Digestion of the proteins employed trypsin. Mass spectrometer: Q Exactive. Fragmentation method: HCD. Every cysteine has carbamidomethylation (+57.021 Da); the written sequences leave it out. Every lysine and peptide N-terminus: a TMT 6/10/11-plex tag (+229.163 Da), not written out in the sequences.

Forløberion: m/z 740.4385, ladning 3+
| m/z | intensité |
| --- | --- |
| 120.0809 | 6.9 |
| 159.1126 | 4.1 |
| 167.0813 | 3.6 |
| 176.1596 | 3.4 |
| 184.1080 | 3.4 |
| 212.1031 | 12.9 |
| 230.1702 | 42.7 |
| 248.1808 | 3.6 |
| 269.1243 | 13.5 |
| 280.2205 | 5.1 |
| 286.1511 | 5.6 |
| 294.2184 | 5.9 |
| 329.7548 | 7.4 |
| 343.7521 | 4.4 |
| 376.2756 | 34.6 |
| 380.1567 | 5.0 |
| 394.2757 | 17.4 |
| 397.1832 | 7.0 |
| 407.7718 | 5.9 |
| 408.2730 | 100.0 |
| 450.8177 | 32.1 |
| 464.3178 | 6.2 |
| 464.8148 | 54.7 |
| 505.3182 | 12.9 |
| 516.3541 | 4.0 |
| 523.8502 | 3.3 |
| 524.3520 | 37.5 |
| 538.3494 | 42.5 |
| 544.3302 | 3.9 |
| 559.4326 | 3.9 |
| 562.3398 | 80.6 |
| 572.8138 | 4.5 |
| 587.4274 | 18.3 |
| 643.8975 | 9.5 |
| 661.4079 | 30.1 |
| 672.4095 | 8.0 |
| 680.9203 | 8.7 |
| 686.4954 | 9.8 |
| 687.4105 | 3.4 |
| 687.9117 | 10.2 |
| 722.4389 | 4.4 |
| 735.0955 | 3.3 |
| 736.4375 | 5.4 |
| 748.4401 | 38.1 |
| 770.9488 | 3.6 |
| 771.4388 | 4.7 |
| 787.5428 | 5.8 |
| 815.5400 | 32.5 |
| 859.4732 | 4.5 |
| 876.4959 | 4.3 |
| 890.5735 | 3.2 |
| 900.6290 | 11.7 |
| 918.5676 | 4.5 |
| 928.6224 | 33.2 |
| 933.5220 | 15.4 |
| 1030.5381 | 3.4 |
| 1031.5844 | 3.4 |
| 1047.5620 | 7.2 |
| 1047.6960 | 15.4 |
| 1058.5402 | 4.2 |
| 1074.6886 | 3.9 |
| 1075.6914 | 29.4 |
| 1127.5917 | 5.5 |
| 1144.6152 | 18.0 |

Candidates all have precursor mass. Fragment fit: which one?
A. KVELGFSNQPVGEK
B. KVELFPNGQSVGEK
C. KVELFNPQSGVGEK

B fits best. Number of matched b and y ions: 12 for A, 23 for B and 18 for C.

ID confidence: 0.99
Fragment matches: 376.2756 is y1, 505.3182 is y2, 562.3398 is y3, 661.4079 is y4, 748.4401 is y5, 876.4959 is y6, 933.5220 is y7, 1047.5620 is y8, 1144.6152 is y9, 572.8138 is y9++, 587.4274 is b1, 294.2184 is b1++, 686.4954 is b2, 343.7521 is b2++, 815.5400 is b3, 408.2730 is b3++, 928.6224 is b4, 464.8148 is b4++, 1075.6914 is b5, 538.3494 is b5++, 643.8975 is b7++, 672.4095 is b8++, 736.4375 is b9++, 544.3302 is y3-H2O, 859.4732 is y6-NH3, 1030.5381 is y8-NH3, 1127.5917 is y9-NH3, 770.9488 is b10-H2O++, 771.4388 is b10-NH3++, 559.4326 is a1, 787.5428 is a3, 900.6290 is a4, 1047.6960 is a5, 184.1080 is internal PN-CO, 212.1031 is internal PN, 269.1243 is internal PNG, 397.1832 is internal PNGQ, 120.0809 is Imm-F, 230.1702 is tag ion